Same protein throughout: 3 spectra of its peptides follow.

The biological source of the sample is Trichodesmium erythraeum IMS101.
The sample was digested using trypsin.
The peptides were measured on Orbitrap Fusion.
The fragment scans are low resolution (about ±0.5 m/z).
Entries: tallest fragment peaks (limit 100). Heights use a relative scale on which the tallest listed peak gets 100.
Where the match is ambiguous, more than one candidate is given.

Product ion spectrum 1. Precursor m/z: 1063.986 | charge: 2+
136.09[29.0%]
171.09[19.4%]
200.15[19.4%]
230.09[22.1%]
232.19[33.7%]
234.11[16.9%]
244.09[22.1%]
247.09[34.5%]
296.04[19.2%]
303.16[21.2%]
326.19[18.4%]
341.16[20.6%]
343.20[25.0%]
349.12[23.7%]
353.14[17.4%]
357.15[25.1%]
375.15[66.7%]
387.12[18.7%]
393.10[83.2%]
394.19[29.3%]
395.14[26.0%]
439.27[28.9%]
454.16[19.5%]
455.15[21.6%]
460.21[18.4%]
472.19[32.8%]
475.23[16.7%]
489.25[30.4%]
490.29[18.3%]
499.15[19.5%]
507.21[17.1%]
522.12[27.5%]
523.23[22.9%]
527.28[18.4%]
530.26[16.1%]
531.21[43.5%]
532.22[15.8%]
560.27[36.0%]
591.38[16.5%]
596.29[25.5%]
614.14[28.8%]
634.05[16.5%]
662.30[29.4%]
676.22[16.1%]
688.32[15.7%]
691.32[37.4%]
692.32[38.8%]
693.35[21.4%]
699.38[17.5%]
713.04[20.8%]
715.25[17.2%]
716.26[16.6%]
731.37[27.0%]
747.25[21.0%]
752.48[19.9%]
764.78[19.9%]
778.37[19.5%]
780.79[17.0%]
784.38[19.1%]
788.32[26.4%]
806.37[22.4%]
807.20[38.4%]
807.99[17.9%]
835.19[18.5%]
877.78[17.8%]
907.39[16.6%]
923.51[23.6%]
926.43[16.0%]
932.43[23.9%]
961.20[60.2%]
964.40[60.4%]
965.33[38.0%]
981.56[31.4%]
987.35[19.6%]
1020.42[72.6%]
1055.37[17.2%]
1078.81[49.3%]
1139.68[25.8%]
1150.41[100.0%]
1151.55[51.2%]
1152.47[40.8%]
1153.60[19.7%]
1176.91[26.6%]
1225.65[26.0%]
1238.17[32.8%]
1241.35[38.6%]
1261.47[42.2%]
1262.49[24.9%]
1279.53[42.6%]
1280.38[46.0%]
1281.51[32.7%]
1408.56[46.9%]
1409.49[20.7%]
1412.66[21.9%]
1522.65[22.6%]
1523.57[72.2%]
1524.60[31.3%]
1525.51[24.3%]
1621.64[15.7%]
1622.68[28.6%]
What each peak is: 232.19 -> y2, 247.09 -> b2-H2O, 303.16 -> y3, 375.15 -> b3-H2O, 393.10 -> b3, 394.19 -> b3 iso1, 472.19 -> y4-NH3, 489.25 -> y4, 560.27 -> y5, 691.32 -> y6, 788.32 -> y7-H2O, 806.37 -> y7, 907.39 -> y8, 964.40 -> y9, 965.33 -> y9 iso1, 1150.41 -> y10, 1151.55 -> y10 iso1, 1279.53 -> y11, 1408.56 -> y12, 1409.49 -> y12 iso1, 1522.65 -> y13, 1621.64 -> y14
Candidate sequences:
1) YTQIVNEEWGTDMAWAGR (confidence 0.99)

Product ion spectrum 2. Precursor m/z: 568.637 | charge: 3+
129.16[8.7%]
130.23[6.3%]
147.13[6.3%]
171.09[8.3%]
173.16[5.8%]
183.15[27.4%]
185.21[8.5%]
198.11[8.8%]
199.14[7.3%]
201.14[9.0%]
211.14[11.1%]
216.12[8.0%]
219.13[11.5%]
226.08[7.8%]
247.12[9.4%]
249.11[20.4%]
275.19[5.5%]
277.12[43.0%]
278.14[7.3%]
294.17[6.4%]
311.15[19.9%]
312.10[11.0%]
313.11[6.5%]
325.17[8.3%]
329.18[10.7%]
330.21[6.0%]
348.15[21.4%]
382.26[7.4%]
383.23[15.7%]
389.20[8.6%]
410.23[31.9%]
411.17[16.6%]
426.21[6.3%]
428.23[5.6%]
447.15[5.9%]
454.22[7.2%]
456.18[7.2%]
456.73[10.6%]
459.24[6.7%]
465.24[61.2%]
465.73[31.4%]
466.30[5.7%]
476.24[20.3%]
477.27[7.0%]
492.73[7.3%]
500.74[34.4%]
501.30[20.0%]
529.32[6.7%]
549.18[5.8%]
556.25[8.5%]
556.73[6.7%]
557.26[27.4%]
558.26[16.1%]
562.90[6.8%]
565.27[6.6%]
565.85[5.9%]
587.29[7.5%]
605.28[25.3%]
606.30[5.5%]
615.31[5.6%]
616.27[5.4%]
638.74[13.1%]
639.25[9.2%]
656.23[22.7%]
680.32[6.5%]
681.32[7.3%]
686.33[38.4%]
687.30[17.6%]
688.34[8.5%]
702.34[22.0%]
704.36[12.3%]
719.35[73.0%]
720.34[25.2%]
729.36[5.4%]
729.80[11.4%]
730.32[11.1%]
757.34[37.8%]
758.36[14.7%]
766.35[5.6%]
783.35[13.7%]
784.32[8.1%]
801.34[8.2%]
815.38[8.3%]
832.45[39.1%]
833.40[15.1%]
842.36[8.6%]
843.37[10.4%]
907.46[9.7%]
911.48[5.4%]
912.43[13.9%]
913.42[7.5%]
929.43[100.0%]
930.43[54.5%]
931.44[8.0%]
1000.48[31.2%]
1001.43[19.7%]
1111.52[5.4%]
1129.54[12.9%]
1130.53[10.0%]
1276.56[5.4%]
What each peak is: 147.13 -> y1, 198.11 -> b2-H2O, 216.12 -> b2, 275.19 -> y2, 311.15 -> b3-H2O, 329.18 -> b3, 389.20 -> y3, 410.23 -> b4-H2O, 428.23 -> b4, 456.18 -> y8-H2O²⁺, 465.24 -> y8²⁺, 476.24 -> y4, 477.27 -> y4 iso1, 500.74 -> y9²⁺, 556.25 -> y10-H2O²⁺, 557.26 -> b5-H2O, 565.27 -> y10²⁺, 587.29 -> y5-H2O, 605.28 -> y5, 606.30 -> y5 iso1, 638.74 -> y11²⁺, 686.33 -> b6-H2O, 702.34 -> y6-NH3, 704.36 -> b6, 719.35 -> y6, 720.34 -> y6 iso1, 757.34 -> b7-H2O, 758.36 -> b7-H2O iso1, 815.38 -> y7-NH3, 832.45 -> y7, 833.40 -> y7 iso1, 911.48 -> y8-H2O, 912.43 -> y8-NH3, 913.42 -> y8-NH3 iso1, 929.43 -> y8, 930.43 -> y8 iso1, 1000.48 -> y9, 1001.43 -> y9 iso1, 1111.52 -> y10-H2O, 1129.54 -> y10, 1130.53 -> y10 iso1, 1276.56 -> y11
Candidate sequences:
1) QSLVFEAPLNESNKK (confidence 0.99)

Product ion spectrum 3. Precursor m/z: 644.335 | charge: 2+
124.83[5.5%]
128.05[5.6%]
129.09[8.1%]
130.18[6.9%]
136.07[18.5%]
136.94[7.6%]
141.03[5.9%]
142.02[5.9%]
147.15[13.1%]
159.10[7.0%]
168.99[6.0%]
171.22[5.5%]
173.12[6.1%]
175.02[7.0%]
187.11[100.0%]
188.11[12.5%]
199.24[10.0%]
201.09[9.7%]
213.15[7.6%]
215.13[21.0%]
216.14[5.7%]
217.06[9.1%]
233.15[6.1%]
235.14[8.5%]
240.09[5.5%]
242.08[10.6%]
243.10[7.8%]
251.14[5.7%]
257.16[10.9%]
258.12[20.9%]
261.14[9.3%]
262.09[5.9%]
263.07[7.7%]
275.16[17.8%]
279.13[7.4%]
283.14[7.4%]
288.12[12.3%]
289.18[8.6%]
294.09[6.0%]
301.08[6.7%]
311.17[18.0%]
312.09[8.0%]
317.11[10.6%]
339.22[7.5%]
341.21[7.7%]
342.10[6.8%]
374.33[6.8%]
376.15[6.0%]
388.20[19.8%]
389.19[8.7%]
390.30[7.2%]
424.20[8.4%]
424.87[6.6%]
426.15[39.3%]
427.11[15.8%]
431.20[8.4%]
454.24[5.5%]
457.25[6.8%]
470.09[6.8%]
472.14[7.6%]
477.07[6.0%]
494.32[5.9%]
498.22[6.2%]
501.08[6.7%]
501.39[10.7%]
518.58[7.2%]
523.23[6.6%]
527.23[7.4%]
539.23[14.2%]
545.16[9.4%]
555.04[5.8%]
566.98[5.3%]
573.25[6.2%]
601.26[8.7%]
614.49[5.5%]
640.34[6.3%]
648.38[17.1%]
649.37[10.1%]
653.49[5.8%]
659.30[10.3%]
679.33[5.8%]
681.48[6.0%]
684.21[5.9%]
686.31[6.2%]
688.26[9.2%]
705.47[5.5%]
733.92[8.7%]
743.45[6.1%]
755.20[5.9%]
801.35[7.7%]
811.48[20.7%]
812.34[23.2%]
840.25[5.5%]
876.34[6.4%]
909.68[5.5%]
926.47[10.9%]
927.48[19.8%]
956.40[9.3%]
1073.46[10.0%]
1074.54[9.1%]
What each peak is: 129.09 -> y1-H2O, 136.07 -> imm. Y, 147.15 -> y1, 187.11 -> a2, 215.13 -> b2, 257.16 -> y2-H2O, 258.12 -> y2-NH3, 275.16 -> y2, 388.20 -> y3, 501.39 -> y4, 640.34 -> b5, 648.38 -> y5, 811.48 -> y6, 926.47 -> y7, 1073.46 -> y8
Candidate sequences:
1) DVFDYFLIQK (confidence 0.99)

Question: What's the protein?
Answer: Geranylgeranyl reductase (Tery_3777, Q10Y50).

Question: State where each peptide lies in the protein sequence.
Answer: DVFDYFLIQK (92-101), QSLVFEAPLNESNKK (162-176), YTQIVNEEWGTDMAWAGR (298-315).

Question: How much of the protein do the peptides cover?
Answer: 43 of its 368 residues (12%).